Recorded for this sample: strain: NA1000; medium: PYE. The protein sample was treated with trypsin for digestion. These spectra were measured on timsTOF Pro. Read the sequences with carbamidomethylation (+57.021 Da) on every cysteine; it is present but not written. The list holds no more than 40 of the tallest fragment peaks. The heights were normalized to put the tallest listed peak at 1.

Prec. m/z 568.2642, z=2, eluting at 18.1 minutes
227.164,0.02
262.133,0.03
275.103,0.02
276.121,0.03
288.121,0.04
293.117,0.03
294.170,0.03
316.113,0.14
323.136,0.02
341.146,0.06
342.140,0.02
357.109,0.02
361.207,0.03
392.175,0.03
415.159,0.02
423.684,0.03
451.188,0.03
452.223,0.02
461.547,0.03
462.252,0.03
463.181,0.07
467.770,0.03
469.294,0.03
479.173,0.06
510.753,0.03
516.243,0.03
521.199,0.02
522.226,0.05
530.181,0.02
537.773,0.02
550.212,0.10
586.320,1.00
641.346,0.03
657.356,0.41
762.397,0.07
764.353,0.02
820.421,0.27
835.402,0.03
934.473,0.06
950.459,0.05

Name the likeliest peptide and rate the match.
DAEYAPGADVK
Confidence: near certain

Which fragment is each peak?
586.320 (y6), 657.356 (y7), 820.421 (y8), 316.113 (b3), 550.212 (b5), 479.173 (b4), 341.146 (int. PGAD), 288.121 (a3), 361.207 (y3), 510.753 (y10^2+)